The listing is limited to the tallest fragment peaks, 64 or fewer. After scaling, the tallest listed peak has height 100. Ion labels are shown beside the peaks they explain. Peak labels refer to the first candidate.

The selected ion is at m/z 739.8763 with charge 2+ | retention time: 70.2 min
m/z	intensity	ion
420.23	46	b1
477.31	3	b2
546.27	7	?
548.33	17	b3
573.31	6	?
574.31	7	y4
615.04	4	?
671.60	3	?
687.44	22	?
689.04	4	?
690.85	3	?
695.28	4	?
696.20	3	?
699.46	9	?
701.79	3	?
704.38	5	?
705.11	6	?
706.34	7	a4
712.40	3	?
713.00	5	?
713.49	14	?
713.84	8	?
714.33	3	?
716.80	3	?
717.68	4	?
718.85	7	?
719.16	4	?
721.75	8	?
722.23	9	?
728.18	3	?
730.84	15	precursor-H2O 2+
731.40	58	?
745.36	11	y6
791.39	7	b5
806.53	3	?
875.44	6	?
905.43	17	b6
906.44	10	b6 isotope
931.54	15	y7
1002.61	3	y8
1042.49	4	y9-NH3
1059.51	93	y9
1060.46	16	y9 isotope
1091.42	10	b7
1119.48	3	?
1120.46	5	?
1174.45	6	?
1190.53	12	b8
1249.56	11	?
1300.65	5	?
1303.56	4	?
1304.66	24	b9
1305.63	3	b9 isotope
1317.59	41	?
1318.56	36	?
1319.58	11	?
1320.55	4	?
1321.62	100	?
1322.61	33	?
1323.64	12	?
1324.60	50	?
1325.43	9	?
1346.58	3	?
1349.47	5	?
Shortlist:
#1 [+304.2071]-DGAWGNWVNR [0.99]
Backbone bonds with an ion: 9 of 9; Protein match: Putative acyl-ACP desaturase, Stearoyl-ACP desaturase (KY5_6728, A0A291QJR3); Residues: 129-138; Species: Streptomyces formicae

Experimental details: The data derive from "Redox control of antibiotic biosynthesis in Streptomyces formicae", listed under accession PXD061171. organism=Streptomyces formicae. Sample details: material: whole-cell biomass; medium: SFM agar; time: 5 days growth. Protein digestion was performed with trypsin. Fragment spectra were generated by CID and measured on Orbitrap Eclipse. Low-resolution MS/MS; allow 0.5 m/z on fragment masses.